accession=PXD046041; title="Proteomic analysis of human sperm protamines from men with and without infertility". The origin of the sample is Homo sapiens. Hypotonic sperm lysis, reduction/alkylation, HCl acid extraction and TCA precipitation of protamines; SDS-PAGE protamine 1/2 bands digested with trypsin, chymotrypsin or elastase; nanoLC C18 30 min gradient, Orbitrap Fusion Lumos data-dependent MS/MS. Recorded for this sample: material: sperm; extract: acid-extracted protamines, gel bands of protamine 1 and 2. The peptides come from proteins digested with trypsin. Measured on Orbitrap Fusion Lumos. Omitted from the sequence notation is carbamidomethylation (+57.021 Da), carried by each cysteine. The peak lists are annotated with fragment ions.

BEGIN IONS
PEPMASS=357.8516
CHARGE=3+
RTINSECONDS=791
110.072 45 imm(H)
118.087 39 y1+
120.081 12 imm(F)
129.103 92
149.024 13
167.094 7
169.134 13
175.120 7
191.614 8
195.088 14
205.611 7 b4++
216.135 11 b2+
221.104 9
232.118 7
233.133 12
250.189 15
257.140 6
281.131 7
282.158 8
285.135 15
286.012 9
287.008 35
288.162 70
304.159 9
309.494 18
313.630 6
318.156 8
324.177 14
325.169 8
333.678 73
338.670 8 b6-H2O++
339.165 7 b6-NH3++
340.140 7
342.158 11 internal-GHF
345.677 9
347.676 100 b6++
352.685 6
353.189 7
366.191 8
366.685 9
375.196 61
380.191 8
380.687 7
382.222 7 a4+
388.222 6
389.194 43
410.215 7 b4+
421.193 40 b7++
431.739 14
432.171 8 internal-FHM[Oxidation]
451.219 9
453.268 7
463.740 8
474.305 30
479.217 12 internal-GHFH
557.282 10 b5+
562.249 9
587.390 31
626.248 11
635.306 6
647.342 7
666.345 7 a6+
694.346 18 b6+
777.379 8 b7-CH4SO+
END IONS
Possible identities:
- SKGHFHM[Oxidation]IV - very strong, 98%
Modifications: oxidation on M7; Molecular formula: C48H74N14O12S; Share of listed intensity explained: 31%; Protein: Semenogelin-2 (SEMG2, Q02383); Residues: 119-127; Taxon: Homo sapiens; Neutral mass: 1070.533 Da; Cleavage: one end was not made by the enzyme; Stretches of unproven order: S1-K2, G3-H4